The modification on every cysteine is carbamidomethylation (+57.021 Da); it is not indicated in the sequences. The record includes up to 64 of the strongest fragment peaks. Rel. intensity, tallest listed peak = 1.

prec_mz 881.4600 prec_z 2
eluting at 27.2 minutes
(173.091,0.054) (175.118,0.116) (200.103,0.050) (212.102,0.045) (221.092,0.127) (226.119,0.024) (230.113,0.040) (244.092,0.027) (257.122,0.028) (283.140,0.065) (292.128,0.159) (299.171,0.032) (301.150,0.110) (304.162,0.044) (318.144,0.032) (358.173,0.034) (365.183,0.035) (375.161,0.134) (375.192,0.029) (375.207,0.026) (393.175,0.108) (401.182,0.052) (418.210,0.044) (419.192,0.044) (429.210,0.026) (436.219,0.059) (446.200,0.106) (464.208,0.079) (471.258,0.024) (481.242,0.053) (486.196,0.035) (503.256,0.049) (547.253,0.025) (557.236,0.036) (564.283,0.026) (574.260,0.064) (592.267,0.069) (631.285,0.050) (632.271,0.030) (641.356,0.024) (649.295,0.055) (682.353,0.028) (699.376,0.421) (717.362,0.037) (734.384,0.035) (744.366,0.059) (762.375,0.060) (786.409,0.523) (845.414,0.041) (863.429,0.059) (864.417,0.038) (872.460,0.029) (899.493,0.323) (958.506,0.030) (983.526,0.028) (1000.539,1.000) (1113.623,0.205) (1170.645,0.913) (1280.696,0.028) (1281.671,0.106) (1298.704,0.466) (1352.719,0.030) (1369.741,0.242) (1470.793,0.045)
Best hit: YGATAQGITLSPVQAER
Probability: 99%
Other contenders: none found
Mods: none | Precursor mass error: -0.2 ppm | Explained intensity: 91% | Bonds covered: 13 of 16 | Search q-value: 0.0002
Peak assignments: 1000.54 -> y9 | 1170.65 -> y11 | 786.41 -> y7 | 1298.70 -> y12 | 699.38 -> y6 | 899.49 -> y8 | 1369.74 -> y13 | 1113.62 -> y10 | 292.13 -> b3 | 375.16 -> b4-18 | 221.09 -> b2 | 175.12 -> y1 | 301.15 -> int. TAQ | 393.18 -> b4 | 446.20 -> b5-18 | 1281.67 -> y12-17 | 464.21 -> b5 | 592.27 -> b6 | 283.14 -> int. TAQ-18 | 574.26 -> b6-18 | 762.38 -> b8 | 436.22 -> a5 | 863.43 -> b9 | 744.37 -> b8-18 | 649.30 -> b7 | 173.09 -> int. AT | 200.10 -> int. AQ | 631.29 -> b7-18 | 503.26 -> y4 | 212.10 -> int. GAT-18 | 1470.79 -> y14 | 304.16 -> y2 | 845.41 -> b9-18 | 230.11 -> int. GAT | 734.38 -> a8 | 365.18 -> a4 | 358.17 -> y3-17 | 299.17 -> int. QGI | 958.51 -> b10-18 | 1352.72 -> y13-17 | 632.27 -> b7-17 | 872.46 -> parent-18^2 | 1280.70 -> y12-18 | 682.35 -> y6-17 | 257.12 -> int. AQG

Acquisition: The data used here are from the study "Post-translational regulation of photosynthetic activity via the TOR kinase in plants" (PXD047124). The sample analysed here came from Nicotiana benthamiana. Sample conditions: material: leaf; treatment: biotin labelling; time: 2 h; extract: streptavidin enrichment of biotinylated proteins. Proteins were cut into peptides with trypsin. Instrument and fragmentation method: Q Exactive, HCD.